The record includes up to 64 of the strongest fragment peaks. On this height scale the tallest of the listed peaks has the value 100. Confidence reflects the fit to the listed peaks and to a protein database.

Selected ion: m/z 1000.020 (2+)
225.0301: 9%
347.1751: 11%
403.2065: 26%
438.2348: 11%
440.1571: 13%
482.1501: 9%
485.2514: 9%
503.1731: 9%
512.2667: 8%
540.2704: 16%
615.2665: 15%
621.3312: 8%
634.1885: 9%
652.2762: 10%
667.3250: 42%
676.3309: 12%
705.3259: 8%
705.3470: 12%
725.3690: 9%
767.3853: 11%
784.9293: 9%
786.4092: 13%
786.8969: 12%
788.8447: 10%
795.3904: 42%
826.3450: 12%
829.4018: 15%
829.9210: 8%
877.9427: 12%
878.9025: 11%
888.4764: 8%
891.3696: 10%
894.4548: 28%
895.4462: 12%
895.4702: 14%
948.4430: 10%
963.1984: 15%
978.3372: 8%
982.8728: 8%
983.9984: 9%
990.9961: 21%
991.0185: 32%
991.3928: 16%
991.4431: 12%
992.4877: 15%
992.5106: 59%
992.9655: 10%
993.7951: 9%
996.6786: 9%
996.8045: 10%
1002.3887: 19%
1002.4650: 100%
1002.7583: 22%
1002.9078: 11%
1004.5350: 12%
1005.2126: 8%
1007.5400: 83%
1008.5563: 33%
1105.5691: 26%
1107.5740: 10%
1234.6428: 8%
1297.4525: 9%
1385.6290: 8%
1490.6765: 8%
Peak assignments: 403.2065 y3, 512.2667 b5-H2O, 540.2704 y4, 667.3250 b6, 767.3853 y6, 795.3904 b7, 894.4548 b8, 895.4462 y7, 991.0185 precursor-H2O++, 992.5106 y8, 1007.5400 b9, 1105.5691 y9
Match: EVLSTHQVLPQNIHPMR (fairly high)
Modified residues: none
Chemical formula: C87H143N27O25S
Backbone bonds with an ion: 8 of 16
Order taken from the database: E1-H6, N12-I13, P15-R17

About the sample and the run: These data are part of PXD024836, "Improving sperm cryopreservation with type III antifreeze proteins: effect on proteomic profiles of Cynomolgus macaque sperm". Conditions of this sample: organism: Macaca fascicularis; material: sperm. The proteins were cleaved with trypsin. The experiment used timsTOF Pro as its mass spectrometer.